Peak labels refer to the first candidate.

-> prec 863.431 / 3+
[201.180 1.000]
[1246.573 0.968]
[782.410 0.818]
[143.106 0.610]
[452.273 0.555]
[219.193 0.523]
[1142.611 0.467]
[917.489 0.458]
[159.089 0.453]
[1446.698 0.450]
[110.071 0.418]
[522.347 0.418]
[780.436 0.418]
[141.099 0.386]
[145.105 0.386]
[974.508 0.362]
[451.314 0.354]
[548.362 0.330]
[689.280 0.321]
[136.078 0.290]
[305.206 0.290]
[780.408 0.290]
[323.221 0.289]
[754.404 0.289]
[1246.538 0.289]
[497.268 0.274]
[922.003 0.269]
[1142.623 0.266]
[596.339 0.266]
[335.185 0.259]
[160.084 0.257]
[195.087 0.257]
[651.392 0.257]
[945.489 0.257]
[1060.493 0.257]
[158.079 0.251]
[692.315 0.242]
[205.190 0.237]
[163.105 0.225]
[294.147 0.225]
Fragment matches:
110.071: imm. H
136.078: imm. Y
159.089: imm. W
195.087: internal-GH
451.314: y_1
452.273: b_1
522.347: y_2
596.339: b_3
651.392: y_3
780.436: y_4
782.410: b_4
917.489: y_5
945.489: b_5
974.508: y_6
1060.493: b_6
1142.611: y_8
1246.573: b_8
1446.698: b_10
Proposed sequence: (itraq8)-FSGWYDADLSPAGHEEAK(itraq8), probability 99%
Modifications: an iTRAQ 8-plex tag on the N-terminus and an iTRAQ 8-plex tag on K18
Chemical formula: C103[13C]14H170N28[15N]2O36
Calculated monoisotopic mass: 2587.2804 Da
Intensity explained: 51%
Bond coverage: 13 of 17
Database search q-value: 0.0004
Organism: Mus musculus
Observed mass: 2587.271 Da
Residues whose order the peaks leave open: S2-G3, A7-D8, L9-S10, P11-A12

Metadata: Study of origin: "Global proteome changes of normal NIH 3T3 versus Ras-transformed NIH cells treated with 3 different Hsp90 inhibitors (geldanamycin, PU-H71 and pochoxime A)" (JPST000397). Species of origin: Mus musculus. Experimental condition: material: cultured fibroblast cells; time: 24 h treatment; medium: DMEM with 10% fetal bovine serum; mixed in run: normal NIH-3T3 and Ras-transformed NIH-3T3 cells treated with vehicle (DMSO), geldanamycin, PU-H71 or pochoxime A. Digest: trypsin. Run on TripleTOF 5600.